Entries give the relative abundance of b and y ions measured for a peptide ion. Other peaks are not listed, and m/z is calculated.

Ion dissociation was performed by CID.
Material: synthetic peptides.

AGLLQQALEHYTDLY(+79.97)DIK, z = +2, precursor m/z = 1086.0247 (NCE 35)
mass=355.234 | ab=9 | id=b4 / mass=375.224 | ab=3 | id=y3 / mass=483.293 | ab=7 | id=b5 / mass=611.351 | ab=9 | id=b6 / mass=612.822 | ab=4 | id=b11^2 /
mass=618.253 | ab=12 | id=y4 / mass=624.271 | ab=2 | id=y9^2 / mass=663.346 | ab=4 | id=b12^2 / mass=682.388 | ab=9 | id=b7 / mass=688.792 | ab=5 | id=y10^2 /
mass=720.859 | ab=19 | id=b13^2 / mass=731.338 | ab=34 | id=y5 / mass=745.334 | ab=4 | id=y11^2 / mass=777.402 | ab=12 | id=b14^2 / mass=795.472 | ab=12 | id=b8 /
mass=844.882 | ab=10 | id=y13^2 / mass=846.365 | ab=21 | id=y6 / mass=898.916 | ab=18 | id=b15^2 / mass=908.911 | ab=8 | id=y14^2 / mass=924.515 | ab=20 | id=b9 /
mass=947.412 | ab=60 | id=y7 / mass=956.430 | ab=60 | id=b16^2 / mass=965.453 | ab=29 | id=y15^2 / mass=1012.972 | ab=84 | id=b17^2 / mass=1021.995 | ab=60 | id=y16^2 /
mass=1050.506 | ab=67 | id=y17^2 / mass=1061.574 | ab=100 | id=b10 / mass=1110.475 | ab=22 | id=y8 / mass=1224.637 | ab=27 | id=b11 / mass=1247.534 | ab=49 | id=y9 /
mass=1325.685 | ab=21 | id=b12 / mass=1376.577 | ab=19 | id=y10 / mass=1440.712 | ab=64 | id=b13 / mass=1489.661 | ab=23 | id=y11 / mass=1553.796 | ab=29 | id=b14 /
mass=1560.698 | ab=28 | id=y12 / mass=1688.757 | ab=3 | id=y13 / mass=1796.825 | ab=11 | id=b15 / mass=1911.852 | ab=41 | id=b16 / mass=1929.899 | ab=18 | id=y15

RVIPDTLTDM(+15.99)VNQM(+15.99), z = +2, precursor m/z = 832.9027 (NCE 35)
mass=256.177 | ab=1 | id=b2 / mass=294.112 | ab=6 | id=y2 / mass=369.261 | ab=18 | id=b3 / mass=398.240 | ab=2 | id=b7^2 / mass=408.155 | ab=21 | id=y3 /
mass=448.764 | ab=1 | id=b8^2 / mass=466.314 | ab=2 | id=b4 / mass=506.277 | ab=3 | id=b9^2 / mass=507.223 | ab=9 | id=y4 / mass=579.795 | ab=3 | id=b10^2 /
mass=581.341 | ab=28 | id=b5 / mass=629.329 | ab=5 | id=b11^2 / mass=654.259 | ab=22 | id=y5 / mass=682.388 | ab=20 | id=b6 / mass=686.350 | ab=16 | id=b12^2 /
mass=750.380 | ab=100 | id=b13^2 / mass=769.286 | ab=48 | id=y6 / mass=795.472 | ab=76 | id=b7 / mass=870.333 | ab=31 | id=y7 / mass=896.520 | ab=36 | id=b8 /
mass=983.417 | ab=11 | id=y8 / mass=1011.547 | ab=43 | id=b9 / mass=1084.465 | ab=16 | id=y9 / mass=1158.582 | ab=24 | id=b10 / mass=1199.492 | ab=2 | id=y10 /
mass=1257.651 | ab=71 | id=b11 / mass=1296.545 | ab=26 | id=y11 / mass=1371.694 | ab=40 | id=b12 / mass=1499.752 | ab=12 | id=b13

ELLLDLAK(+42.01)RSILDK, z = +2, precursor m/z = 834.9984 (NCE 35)
mass=243.134 | ab=7 | id=b2 / mass=262.140 | ab=18 | id=y2 / mass=356.218 | ab=17 | id=b3 / mass=375.224 | ab=35 | id=y3 / mass=451.277 | ab=10 | id=y7^2 /
mass=469.302 | ab=5 | id=b4 / mass=488.308 | ab=10 | id=y4 / mass=543.338 | ab=44 | id=y9^2 / mass=547.832 | ab=11 | id=b9^2 / mass=575.340 | ab=20 | id=y5 /
mass=584.329 | ab=20 | id=b5 / mass=591.348 | ab=9 | id=b10^2 / mass=600.851 | ab=9 | id=y10^2 / mass=647.890 | ab=1 | id=b11^2 / mass=657.393 | ab=25 | id=y11^2 /
mass=697.413 | ab=7 | id=b6 / mass=704.432 | ab=3 | id=b12^2 / mass=713.935 | ab=38 | id=y12^2 / mass=731.441 | ab=36 | id=y6 / mass=761.946 | ab=5 | id=b13^2 /
mass=768.450 | ab=7 | id=b7 / mass=770.477 | ab=34 | id=y13^2 / mass=901.547 | ab=35 | id=y7 / mass=938.556 | ab=8 | id=b8 / mass=972.584 | ab=48 | id=y8 /
mass=1085.668 | ab=100 | id=y9 / mass=1094.657 | ab=30 | id=b9 / mass=1181.689 | ab=26 | id=b10 / mass=1200.695 | ab=52 | id=y10 / mass=1294.773 | ab=94 | id=b11 /
mass=1313.779 | ab=22 | id=y11 / mass=1407.857 | ab=91 | id=b12 / mass=1426.863 | ab=6 | id=y12 / mass=1522.884 | ab=80 | id=b13

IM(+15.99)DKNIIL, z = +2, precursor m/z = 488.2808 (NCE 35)
mass=245.186 | ab=11 | id=y2 / mass=261.127 | ab=3 | id=b2 / mass=358.270 | ab=2 | id=y3 / mass=366.191 | ab=17 | id=b6^2 / mass=422.733 | ab=100 | id=b7^2 /
mass=431.739 | ab=2 | id=y7^2 / mass=618.292 | ab=2 | id=b5 / mass=715.435 | ab=6 | id=y6 / mass=731.376 | ab=51 | id=b6 / mass=844.460 | ab=23 | id=b7 /
mass=862.470 | ab=2 | id=y7

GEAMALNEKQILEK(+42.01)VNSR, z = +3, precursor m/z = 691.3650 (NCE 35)
mass=258.108 | ab=10 | id=b3 / mass=262.151 | ab=13 | id=y2 / mass=323.188 | ab=5 | id=y5^2 / mass=376.194 | ab=62 | id=y3 / mass=387.709 | ab=9 | id=y6^2 /
mass=389.149 | ab=6 | id=b4 / mass=444.251 | ab=28 | id=y7^2 / mass=460.186 | ab=20 | id=b5 / mass=472.729 | ab=1 | id=b9^2 / mass=475.262 | ab=69 | id=y4 /
mass=500.793 | ab=11 | id=y8^2 / mass=536.758 | ab=19 | id=b10^2 / mass=564.822 | ab=6 | id=y9^2 / mass=573.270 | ab=21 | id=b6 / mass=593.300 | ab=72 | id=b11^2 /
mass=628.870 | ab=20 | id=y10^2 / mass=645.368 | ab=47 | id=y5 / mass=649.842 | ab=36 | id=b12^2 / mass=714.364 | ab=25 | id=b13^2 / mass=750.412 | ab=58 | id=y12^2 /
mass=774.410 | ab=91 | id=y6 / mass=799.416 | ab=50 | id=b14^2 / mass=806.954 | ab=76 | id=y13^2 / mass=816.356 | ab=8 | id=b8 / mass=842.473 | ab=76 | id=y14^2 /
mass=848.951 | ab=100 | id=b15^2 / mass=887.495 | ab=59 | id=y7 / mass=905.972 | ab=18 | id=b16^2 / mass=907.993 | ab=43 | id=y15^2 / mass=943.512 | ab=49 | id=y16^2 /
mass=944.451 | ab=14 | id=b9 / mass=949.488 | ab=19 | id=b17^2 / mass=1000.579 | ab=9 | id=y8 / mass=1072.509 | ab=17 | id=b10 / mass=1128.637 | ab=2 | id=y9 /
mass=1185.593 | ab=20 | id=b11 / mass=1298.677 | ab=11 | id=b12 / mass=1427.720 | ab=3 | id=b13

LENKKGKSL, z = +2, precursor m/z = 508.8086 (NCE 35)
mass=219.134 | ab=6 | id=y2 / mass=243.134 | ab=17 | id=b2 / mass=347.229 | ab=6 | id=y3 / mass=357.177 | ab=4 | id=b3 / mass=387.745 | ab=53 | id=y7^2 /
mass=399.745 | ab=62 | id=b7^2 / mass=404.250 | ab=6 | id=y4 / mass=443.261 | ab=100 | id=b8^2 / mass=452.267 | ab=53 | id=y8^2 / mass=485.272 | ab=13 | id=b4 /
mass=532.345 | ab=13 | id=y5 / mass=613.367 | ab=6 | id=b5 / mass=660.440 | ab=6 | id=y6 / mass=670.388 | ab=15 | id=b6 / mass=774.483 | ab=23 | id=y7 /
mass=798.483 | ab=9 | id=b7 / mass=885.515 | ab=15 | id=b8 / mass=903.526 | ab=4 | id=y8

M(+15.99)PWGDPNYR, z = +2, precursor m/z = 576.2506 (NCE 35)
mass=175.119 | ab=2 | id=y1 / mass=245.095 | ab=9 | id=b2 / mass=275.143 | ab=3 | id=y4^2 / mass=338.182 | ab=3 | id=y2 / mass=431.175 | ab=19 | id=b3 /
mass=452.225 | ab=3 | id=y3 / mass=454.206 | ab=12 | id=y7^2 / mass=488.196 | ab=3 | id=b4 / mass=502.733 | ab=16 | id=y8^2 / mass=549.278 | ab=100 | id=y4 /
mass=603.223 | ab=28 | id=b5 / mass=664.305 | ab=8 | id=y5 / mass=721.326 | ab=51 | id=y6 / mass=907.406 | ab=26 | id=y7 / mass=977.382 | ab=1 | id=b8 /
mass=1004.458 | ab=3 | id=y8

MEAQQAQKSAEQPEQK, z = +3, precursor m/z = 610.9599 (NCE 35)
mass=251.137 | ab=1 | id=y4^2 / mass=261.090 | ab=5 | id=b2 / mass=275.171 | ab=3 | id=y2 / mass=315.166 | ab=9 | id=y5^2 / mass=379.688 | ab=5 | id=y6^2 /
mass=404.214 | ab=1 | id=y3 / mass=415.206 | ab=8 | id=y7^2 / mass=458.722 | ab=26 | id=y8^2 / mass=460.186 | ab=7 | id=b4 / mass=501.267 | ab=100 | id=y4 /
mass=501.737 | ab=29 | id=b9^2 / mass=522.770 | ab=11 | id=y9^2 / mass=537.256 | ab=25 | id=b10^2 / mass=586.799 | ab=8 | id=y10^2 / mass=588.245 | ab=17 | id=b5 /
mass=601.777 | ab=58 | id=b11^2 / mass=622.318 | ab=3 | id=y11^2 / mass=629.325 | ab=60 | id=y5 / mass=659.282 | ab=5 | id=b6 / mass=665.806 | ab=54 | id=b12^2 /
mass=686.347 | ab=14 | id=y12^2 / mass=714.333 | ab=4 | id=b13^2 / mass=750.376 | ab=3 | id=y13^2 / mass=758.368 | ab=39 | id=y6 / mass=778.854 | ab=9 | id=b14^2 /
mass=785.895 | ab=10 | id=y14^2 / mass=787.340 | ab=32 | id=b7 / mass=829.405 | ab=26 | id=y7 / mass=842.883 | ab=20 | id=b15^2 / mass=850.416 | ab=6 | id=y15^2 /
mass=915.435 | ab=12 | id=b8 / mass=916.437 | ab=26 | id=y8 / mass=1002.467 | ab=4 | id=b9 / mass=1044.532 | ab=4 | id=y9 / mass=1073.504 | ab=4 | id=b10 /
mass=1202.547 | ab=1 | id=b11 / mass=1330.606 | ab=1 | id=b12

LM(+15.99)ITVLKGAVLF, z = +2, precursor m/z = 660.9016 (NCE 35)
mass=261.127 | ab=39 | id=b2 / mass=279.170 | ab=15 | id=y2 / mass=374.211 | ab=26 | id=b3 / mass=378.239 | ab=8 | id=y3 / mass=449.276 | ab=2 | id=y4 /
mass=472.286 | ab=5 | id=b9^2 / mass=474.300 | ab=2 | id=y9^2 / mass=475.258 | ab=15 | id=b4 / mass=506.297 | ab=7 | id=y5 / mass=521.820 | ab=16 | id=b10^2 /
mass=530.842 | ab=3 | id=y10^2 / mass=574.327 | ab=62 | id=b5 / mass=578.362 | ab=43 | id=b11^2 / mass=604.360 | ab=18 | id=y11^2 / mass=634.392 | ab=48 | id=y6 /
mass=687.411 | ab=37 | id=b6 / mass=747.476 | ab=100 | id=y7 / mass=815.506 | ab=18 | id=b7 / mass=846.545 | ab=36 | id=y8 / mass=872.527 | ab=2 | id=b8 /
mass=943.565 | ab=46 | id=b9 / mass=947.592 | ab=74 | id=y9 / mass=1042.633 | ab=40 | id=b10 / mass=1060.677 | ab=97 | id=y10 / mass=1155.717 | ab=7 | id=b11